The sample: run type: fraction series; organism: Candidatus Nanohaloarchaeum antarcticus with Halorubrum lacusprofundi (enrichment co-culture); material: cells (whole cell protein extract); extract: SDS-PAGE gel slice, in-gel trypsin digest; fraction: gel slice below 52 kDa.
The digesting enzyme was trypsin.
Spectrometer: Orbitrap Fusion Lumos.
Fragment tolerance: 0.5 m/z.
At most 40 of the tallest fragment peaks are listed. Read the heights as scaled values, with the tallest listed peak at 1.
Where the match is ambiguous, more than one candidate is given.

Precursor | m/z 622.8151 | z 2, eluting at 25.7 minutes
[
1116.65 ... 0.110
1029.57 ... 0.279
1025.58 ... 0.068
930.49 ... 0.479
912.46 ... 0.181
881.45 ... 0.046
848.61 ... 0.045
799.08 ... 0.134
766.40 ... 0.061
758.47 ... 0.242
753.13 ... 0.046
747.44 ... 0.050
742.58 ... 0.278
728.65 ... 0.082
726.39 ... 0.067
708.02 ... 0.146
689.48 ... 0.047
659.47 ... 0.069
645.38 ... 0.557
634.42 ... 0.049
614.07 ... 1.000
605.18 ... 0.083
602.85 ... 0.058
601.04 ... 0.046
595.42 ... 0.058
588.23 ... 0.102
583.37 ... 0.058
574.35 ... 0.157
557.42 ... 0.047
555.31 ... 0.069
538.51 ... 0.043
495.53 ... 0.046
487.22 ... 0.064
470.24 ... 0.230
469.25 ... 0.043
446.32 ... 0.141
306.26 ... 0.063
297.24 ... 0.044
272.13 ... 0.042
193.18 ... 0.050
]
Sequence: QSVD[Carbamidomethyl]IAQGVDR (0.90)
Formula: C50H85N17O20
Mass error: -0.0 ppm
Intensity explained: 67%
Bonds covered: 7 of 10
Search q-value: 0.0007
Order taken from the database: G8-R11
Ion assignments: 272.13 [y(2)-H2O]; 297.24 [b(3)-H2O]; 446.32 [y(4)]; 469.25 [b(4)-H2O]; 470.24 [b(4)-NH3]; 487.22 [b(4)]; 557.42 [y(5)-NH3]; 574.35 [y(5)]; 583.37 [b(5)-NH3]; 614.07 [precursor-H2O 2+]; 645.38 [y(6)]; 758.47 [y(7)]; 912.46 [y(8)-H2O]; 930.49 [y(8)]; 1029.57 [y(9)]; 1116.65 [y(10)]